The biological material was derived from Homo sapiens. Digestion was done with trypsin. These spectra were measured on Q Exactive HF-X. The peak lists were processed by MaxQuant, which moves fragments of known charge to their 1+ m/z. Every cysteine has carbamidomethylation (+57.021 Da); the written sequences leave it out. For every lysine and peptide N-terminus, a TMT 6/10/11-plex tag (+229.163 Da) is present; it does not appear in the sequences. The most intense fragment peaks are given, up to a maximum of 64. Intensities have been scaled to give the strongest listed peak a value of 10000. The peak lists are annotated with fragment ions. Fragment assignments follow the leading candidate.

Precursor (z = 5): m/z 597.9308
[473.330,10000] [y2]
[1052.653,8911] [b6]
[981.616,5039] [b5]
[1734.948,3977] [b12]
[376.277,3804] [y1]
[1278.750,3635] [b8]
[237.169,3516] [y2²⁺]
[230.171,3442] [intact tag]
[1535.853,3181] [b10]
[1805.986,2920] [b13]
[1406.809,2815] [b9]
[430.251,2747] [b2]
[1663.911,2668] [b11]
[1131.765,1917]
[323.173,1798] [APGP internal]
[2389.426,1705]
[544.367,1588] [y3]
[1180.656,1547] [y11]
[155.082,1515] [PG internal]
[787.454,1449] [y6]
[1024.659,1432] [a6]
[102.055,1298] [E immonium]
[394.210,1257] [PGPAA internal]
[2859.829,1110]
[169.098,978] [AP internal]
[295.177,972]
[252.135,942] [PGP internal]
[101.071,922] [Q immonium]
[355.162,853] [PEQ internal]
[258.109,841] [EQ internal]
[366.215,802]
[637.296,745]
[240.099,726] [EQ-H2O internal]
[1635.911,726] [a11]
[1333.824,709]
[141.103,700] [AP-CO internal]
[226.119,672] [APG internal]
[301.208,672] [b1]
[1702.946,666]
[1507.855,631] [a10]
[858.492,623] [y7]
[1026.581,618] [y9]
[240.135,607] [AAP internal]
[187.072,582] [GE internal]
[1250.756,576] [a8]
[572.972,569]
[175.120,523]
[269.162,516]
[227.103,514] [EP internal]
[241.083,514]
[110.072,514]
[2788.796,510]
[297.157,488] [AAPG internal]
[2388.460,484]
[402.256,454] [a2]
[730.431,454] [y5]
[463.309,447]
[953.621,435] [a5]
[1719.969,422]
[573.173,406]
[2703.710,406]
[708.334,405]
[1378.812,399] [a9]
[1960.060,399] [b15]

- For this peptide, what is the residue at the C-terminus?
  Lysine (K)

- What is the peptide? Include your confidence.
  AEPPKAPEQEQAAPGPAAGGEAPK (confident)

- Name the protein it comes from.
  Brain acid soluble protein 1 (BASP1, P80723), residues 98 to 121.

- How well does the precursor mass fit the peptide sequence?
  Theory gives m/z 597.9308; the error is then 0.0 ppm.